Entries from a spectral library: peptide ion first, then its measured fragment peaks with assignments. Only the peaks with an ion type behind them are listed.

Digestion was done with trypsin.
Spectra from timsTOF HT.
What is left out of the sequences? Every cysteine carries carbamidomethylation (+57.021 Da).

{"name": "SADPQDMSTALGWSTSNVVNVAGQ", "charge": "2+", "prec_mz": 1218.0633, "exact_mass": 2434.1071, "peaks": [[275.139, 16, "y3"], [374.207, 16, "y4"], [488.247, 48, "y5"], [499.221, 11, "b5"], [614.240, 9, "b6"], [686.381, 20, "y7"], [800.416, 10, "y8"], [832.318, 13, "b8"], [986.387, 9, "b10-18"], [1004.388, 21, "b10"], [1075.544, 43, "y11"], [1117.485, 64, "b11"], [1174.499, 14, "b12"], [1360.587, 16, "b13"], [2061.941, 22, "b20"], [2160.986, 100, "b21"], [2232.015, 53, "b22"]]}
Confidence in the match: very high